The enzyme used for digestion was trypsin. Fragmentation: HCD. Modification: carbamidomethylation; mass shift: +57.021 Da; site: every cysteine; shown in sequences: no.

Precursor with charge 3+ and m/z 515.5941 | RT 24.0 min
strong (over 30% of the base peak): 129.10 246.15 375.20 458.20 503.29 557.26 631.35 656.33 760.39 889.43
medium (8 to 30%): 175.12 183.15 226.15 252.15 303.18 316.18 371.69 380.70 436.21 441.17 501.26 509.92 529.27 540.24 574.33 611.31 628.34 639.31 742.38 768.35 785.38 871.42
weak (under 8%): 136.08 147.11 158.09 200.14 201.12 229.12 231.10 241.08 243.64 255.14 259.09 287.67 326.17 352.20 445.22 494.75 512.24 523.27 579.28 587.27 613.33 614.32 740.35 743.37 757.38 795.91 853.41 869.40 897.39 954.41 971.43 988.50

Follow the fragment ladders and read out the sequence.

The neutral mass calculated from the precursor m/z 515.5941 and charge 3+ is 1543.760 Da.

For the y series, read from the C-terminus and start from water plus a proton (19.018):
y1 175.12: +156.10 = R
y2 246.15: +71.03 = A
y3 375.20: +129.05 = E
y4 503.29: +128.09 = K
y5 574.33: +71.04 = A
y6 631.35: +57.02 = G
y7 760.39: +129.04 = E
y8 889.43: +129.04 = E
y9 988.50: +99.07 = V
From: last y ion; to: whole peptide (MH+); difference: 556.27 = a gap of unknown composition

From the N-terminus, the b series, with one proton (1.007) as its origin:
b(n) 458.20: +457.19 = a gap of unknown composition
b(n) 557.26: +99.06 = V
b(n) 656.33: +99.07 = V
b(n) 785.38: +129.05 = E
b(n) 971.43: +186.05 = possibly A + D, or E + G (order not shown)

What the steps support is <457.19>VVEEGAKEAR; they leave the rest open.

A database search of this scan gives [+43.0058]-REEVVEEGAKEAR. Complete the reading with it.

457.19: [+43.0058]-REE, 457.192 by calculation
Whole peptide: calculated 1543.759 Da, measured 1543.760.

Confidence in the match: very high
Peak labels:
557.26  b4
631.35  y6
458.20  b3
656.33  b5
760.39  y7
889.43  y8
246.15  y2
503.29  y4
375.20  y3
316.18  y6^2
175.12  y1
785.38  b6
371.69  y7-H2O^2
509.92  precursor-NH3^3
540.24  b4-NH3
574.33  y5
441.17  b3-NH3
768.35  b6-NH3
639.31  b5-NH3
871.42  y8-H2O
742.38  y7-H2O
628.34  a5
380.70  y7^2
529.27  a4
436.21  y8-H2O^2
252.15  y4^2
287.67  y5^2
757.38  a6
614.32  y6-NH3
971.43  b8
988.50  y9
243.64  y4-NH3^2
259.09  int(EE)
954.41  b8-NH3
229.12  int(EV)
445.22  y8^2
241.08  int(EE-H2O)
897.39  b7-NH3
200.14  int(AK)
158.09  y1-NH3
494.75  y9^2
743.37  y7-NH3
231.10  int(EE-CO)
201.12  int(EV-CO)